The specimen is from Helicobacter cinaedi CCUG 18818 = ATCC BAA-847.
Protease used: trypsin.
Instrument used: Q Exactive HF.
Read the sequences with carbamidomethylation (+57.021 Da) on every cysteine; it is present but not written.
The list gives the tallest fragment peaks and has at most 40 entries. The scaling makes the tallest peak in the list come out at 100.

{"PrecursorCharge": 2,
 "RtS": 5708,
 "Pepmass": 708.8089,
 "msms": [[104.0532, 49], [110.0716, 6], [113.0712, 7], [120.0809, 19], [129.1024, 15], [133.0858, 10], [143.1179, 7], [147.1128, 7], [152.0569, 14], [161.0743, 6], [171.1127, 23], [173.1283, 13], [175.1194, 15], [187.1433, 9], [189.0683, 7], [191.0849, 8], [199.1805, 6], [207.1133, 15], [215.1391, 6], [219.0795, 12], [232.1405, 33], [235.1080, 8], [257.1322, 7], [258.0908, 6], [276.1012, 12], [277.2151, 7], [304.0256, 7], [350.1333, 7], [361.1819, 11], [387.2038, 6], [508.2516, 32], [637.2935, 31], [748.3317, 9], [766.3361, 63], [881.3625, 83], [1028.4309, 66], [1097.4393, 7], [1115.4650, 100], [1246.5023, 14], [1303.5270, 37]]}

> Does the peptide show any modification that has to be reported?
No.

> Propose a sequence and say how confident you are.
{"LGMSFDEEFEGR": "very high"}

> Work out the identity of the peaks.
104.0532 = immonium M, 120.0809 = immonium F, 143.1179 = a2, 161.0743 = int(GM-CO), 171.1127 = b2, 175.1194 = y1, 189.0683 = int(GM), 191.0849 = int(MS-CO), 207.1133 = int(SF-CO), 219.0795 = int(MS), 232.1405 = y2, 235.1080 = int(SF), 258.0908 = int(GMS-H2O), 276.1012 = int(GMS), 350.1333 = int(SFD), 361.1819 = y3, 508.2516 = y4, 637.2935 = y5, 748.3317 = y6-H2O, 766.3361 = y6, 881.3625 = y7, 1028.4309 = y8, 1115.4650 = y9, 1246.5023 = y10, 1303.5270 = y11

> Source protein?
Phosphoribosylformylglycinamidine cyclo-ligase (purM, A0AAI8QI41), residues 199 to 210.

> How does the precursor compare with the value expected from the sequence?
With a calculated m/z of 708.8086, the error comes to +0.4 ppm.

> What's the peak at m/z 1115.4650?
Peak at m/z 1115.4650, assigned y9: the last 9 residues (SFDEEFEGR), charge 1+.